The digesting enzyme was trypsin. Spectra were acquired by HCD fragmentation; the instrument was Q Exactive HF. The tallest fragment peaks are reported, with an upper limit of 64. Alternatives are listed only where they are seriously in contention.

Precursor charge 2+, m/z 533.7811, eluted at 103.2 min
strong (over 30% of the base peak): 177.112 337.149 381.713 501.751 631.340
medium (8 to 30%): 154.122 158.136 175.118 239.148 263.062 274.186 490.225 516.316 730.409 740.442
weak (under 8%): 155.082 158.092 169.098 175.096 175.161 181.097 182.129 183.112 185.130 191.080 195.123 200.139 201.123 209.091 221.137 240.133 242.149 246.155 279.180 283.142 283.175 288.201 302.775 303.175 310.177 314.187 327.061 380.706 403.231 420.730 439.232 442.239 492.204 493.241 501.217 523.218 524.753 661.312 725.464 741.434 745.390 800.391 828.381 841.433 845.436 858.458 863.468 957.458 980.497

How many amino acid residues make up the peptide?
9 residues long.

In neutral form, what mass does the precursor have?
The calculation (m/z − 1.00728) × 2 returns 1065.548 Da.

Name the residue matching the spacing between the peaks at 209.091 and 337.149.
The difference is 128.058, which corresponds to glutamine (Q), residue mass 128.059.

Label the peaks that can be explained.
175.118  y1+ +R
274.186  y2+ +V
403.231  y3+ +E
516.316  y4+ +L
631.340  y5+ +D
730.409  y6+ +V
858.458  y7+ +Q
209.091  b2+ +(pyro)-QP
337.149  b3+ +Q
158.092  y1-NH3+
841.433  y7-NH3+
420.730  y7-H2O++
191.080  b2-H2O+
181.097  a2+

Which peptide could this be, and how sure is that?
1. (pyro)-QPQVDLEVR: 99%

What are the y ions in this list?
y1, y2, y3, y4, y5, y6 and y7.

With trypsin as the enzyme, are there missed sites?
Missed cleavages: none.